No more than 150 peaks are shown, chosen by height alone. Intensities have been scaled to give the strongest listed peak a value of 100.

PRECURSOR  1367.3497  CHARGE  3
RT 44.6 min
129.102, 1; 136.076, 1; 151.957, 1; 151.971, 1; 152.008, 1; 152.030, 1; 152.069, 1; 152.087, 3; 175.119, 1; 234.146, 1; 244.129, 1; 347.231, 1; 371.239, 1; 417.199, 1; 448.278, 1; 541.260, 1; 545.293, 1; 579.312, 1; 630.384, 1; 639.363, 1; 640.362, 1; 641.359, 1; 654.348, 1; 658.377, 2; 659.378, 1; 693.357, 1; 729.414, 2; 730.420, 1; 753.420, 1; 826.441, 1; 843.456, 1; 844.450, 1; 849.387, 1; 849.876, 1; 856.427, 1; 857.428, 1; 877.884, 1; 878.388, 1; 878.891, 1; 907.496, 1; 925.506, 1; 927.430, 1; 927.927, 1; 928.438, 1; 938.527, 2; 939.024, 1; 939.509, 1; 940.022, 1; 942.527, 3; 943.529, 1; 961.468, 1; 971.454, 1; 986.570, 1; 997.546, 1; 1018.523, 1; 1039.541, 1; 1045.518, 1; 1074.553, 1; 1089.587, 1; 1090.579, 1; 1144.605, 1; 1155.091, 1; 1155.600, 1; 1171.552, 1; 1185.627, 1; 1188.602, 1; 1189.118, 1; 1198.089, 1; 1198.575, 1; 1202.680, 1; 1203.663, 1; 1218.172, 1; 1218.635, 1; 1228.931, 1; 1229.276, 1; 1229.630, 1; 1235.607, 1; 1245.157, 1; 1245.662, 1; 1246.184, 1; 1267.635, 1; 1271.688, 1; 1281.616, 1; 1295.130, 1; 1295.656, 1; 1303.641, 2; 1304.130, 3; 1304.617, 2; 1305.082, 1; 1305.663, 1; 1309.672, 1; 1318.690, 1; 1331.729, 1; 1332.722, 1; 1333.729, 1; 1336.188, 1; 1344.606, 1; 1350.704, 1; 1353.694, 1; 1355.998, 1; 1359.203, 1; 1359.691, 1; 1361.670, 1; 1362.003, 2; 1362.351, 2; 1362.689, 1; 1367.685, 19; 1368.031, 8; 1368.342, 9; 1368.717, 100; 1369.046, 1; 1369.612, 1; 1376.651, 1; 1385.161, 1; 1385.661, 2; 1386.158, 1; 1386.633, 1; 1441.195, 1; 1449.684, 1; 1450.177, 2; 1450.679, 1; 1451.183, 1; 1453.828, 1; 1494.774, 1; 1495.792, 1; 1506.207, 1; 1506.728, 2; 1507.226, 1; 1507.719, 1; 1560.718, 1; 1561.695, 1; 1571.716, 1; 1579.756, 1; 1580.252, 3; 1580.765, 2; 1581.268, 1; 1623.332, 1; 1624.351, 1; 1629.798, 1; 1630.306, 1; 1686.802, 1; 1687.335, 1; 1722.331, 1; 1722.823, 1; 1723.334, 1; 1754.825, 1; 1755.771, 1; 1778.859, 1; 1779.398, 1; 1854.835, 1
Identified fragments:
mz,ion
129.10,y1-H2O+
136.08,imm(Y)
234.15,y2+
347.23,y3+
417.20,b4+
448.28,y4+
541.26,PDTNI internal
545.29,b5+
579.31,y5+
630.38,a6+
640.36,b6-H2O+
654.35,PDTNIL internal
658.38,b6+
659.38,b6+ isotope
693.36,y6+
729.41,b7+
730.42,b7+ isotope
826.44,b8-NH3+
843.46,b8+
849.39,y16++
856.43,y7+
857.43,y7+ isotope
877.88,y17++
878.39,y17++ isotope
878.89,y17++ 2nd isotope
925.51,b9-NH3+
927.43,y18++
927.93,y18++ isotope
942.53,b9+
943.53,b9+ isotope
961.47,b17++
971.45,y8+
1074.55,b19++
1089.59,b10+
1188.60,y23-H2O++
1202.68,b11+
1295.13,y25-NH3++
1303.64,y25++
1331.73,b12+
1332.72,b12+ isotope
1333.73,b12+ 2nd isotope
1344.61,y13+
1361.67,p-NH3+++
1362.00,p-NH3+++ isotope
1376.65,y26-NH3++
1385.16,y26++
1385.66,y26++ isotope
1386.16,y26++ 2nd isotope
1449.68,y27++
1450.18,y27++ isotope
1450.68,y27++ 2nd isotope
1451.18,y27++ 3rd isotope
1494.77,b13+
1506.21,y28++
1560.72,y15+
1579.76,y29++
1580.25,y29++ isotope
1580.77,y29++ 2nd isotope
1581.27,y29++ 3rd isotope
Possible peptides:
1) TSLDKLANVFIEYPDTNILVVGHTDSSGAADYNMTLSK 99%
PTMs: none | Formula: C180H283N45O62S | Protein: OmpA/MotB domain protein (Celly_1728, F0RBD0) | Organism: Cellulophaga lytica | Neutral mass: 4099.027 Da | Order not fixed by the main ion series: T1-D4, P14-N17, T24-D25, S26-A30, S37-K38

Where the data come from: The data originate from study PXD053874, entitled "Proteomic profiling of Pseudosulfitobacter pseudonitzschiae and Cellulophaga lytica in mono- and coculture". The study's record names Cellulophaga lytica and Pseudosulfitobacter pseudonitzschiae. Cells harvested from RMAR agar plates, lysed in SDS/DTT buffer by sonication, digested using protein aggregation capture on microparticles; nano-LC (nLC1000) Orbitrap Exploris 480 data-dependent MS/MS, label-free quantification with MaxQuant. Recorded for this sample: material: cells from agar colonies; medium: RMAR agar (1.2% agar). Enzyme: trypsin. Fragmentation by HCD; spectra measured on Orbitrap Exploris 480.